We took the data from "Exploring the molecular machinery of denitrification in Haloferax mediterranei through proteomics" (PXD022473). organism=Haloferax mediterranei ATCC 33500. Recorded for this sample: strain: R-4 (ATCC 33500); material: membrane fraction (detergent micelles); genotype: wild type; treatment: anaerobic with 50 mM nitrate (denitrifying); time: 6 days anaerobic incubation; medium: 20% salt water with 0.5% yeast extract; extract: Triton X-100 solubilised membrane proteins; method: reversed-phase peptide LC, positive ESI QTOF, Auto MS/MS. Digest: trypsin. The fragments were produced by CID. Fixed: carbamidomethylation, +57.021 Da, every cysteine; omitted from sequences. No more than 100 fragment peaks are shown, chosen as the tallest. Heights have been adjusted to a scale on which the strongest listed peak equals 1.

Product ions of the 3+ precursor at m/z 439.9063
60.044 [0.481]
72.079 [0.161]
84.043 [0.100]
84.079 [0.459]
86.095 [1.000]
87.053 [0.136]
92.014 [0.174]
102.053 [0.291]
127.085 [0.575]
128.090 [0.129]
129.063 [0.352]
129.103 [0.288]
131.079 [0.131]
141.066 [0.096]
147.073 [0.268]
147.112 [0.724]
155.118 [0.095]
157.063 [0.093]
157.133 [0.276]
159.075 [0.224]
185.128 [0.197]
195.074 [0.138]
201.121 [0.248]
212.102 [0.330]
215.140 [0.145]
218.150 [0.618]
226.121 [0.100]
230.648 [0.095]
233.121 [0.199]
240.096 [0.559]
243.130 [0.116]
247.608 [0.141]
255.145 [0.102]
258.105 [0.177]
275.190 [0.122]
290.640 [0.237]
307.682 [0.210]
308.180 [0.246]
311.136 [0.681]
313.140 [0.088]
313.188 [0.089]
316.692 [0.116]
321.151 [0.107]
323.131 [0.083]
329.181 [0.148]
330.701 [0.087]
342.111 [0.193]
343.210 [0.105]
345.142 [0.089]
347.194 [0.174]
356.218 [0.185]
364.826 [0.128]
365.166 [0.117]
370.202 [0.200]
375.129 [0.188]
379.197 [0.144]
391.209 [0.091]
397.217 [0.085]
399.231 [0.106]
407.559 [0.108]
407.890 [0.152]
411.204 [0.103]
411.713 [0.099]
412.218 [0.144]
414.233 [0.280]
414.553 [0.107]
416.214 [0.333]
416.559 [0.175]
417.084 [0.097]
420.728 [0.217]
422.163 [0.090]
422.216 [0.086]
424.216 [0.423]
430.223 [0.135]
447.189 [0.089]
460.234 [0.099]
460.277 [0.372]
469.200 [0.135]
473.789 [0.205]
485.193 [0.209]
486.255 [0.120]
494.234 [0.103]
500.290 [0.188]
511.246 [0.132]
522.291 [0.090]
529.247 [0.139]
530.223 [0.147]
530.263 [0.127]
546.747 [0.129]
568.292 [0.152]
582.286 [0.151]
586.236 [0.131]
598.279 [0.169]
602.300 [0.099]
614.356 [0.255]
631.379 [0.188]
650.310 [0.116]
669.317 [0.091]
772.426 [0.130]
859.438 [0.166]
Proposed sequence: EQALSSAK[Carbamyl]LEAK
Reliability: 0.90
Alternatives: none close
Formula: C55H96N16O21; Mass error: +2.6 ppm; Share of listed intensity explained: 45%; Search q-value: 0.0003; Protein: A-type ATP synthase subunit E (atpE, I3R1C8)
Explained peaks: y1 147.11, y2 218.15, y3 347.19, y4 460.28, y5 631.38, b2 258.11, b9^2+ 486.26, y1-H2O 129.10, y2-NH3 201.12, y3-H2O 329.18, y5-NH3 614.36, y5-NH3^2+ 307.68, y7-NH3 772.43, y8-NH3 859.44, y8-NH3^2+ 430.22, y10-NH3^2+ 522.29, b2-H2O 240.10, b3-H2O 311.14, b4-H2O 424.22, b5-H2O 511.25, b6-H2O 598.28, b7-H2O 669.32, a1 102.05, int. QAL 313.19, int. K[Carbamyl]LE 414.23, immonium S 60.04, immonium E-H2O 84.04, immonium K-NH3 84.08, immonium L/I 86.10